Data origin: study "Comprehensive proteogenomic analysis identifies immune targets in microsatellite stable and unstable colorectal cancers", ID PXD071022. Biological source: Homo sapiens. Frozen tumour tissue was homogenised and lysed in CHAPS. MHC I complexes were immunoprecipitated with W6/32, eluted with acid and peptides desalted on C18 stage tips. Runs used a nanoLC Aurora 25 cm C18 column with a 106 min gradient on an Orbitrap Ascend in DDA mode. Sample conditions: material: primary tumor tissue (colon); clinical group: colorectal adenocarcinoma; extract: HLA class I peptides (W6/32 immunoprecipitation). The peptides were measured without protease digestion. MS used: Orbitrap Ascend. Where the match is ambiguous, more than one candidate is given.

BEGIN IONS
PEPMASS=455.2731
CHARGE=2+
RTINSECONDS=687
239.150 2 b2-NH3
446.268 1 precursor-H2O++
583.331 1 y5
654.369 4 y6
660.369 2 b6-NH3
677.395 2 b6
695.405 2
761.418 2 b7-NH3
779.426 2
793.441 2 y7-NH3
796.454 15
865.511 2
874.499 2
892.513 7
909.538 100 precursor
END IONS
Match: VRAGHRTL
Match confidence: very likely, 90%
Modified residues: none
Elemental formula: C38H68N16O10
Precursor error: +1.3 ppm
Explained intensity: 80%
Bond coverage: 3 of 7
Protein match: Gem-associated protein 5 (GEMIN5, Q8TEQ6)
Position in protein: 1303-1310
Protein's organism: Homo sapiens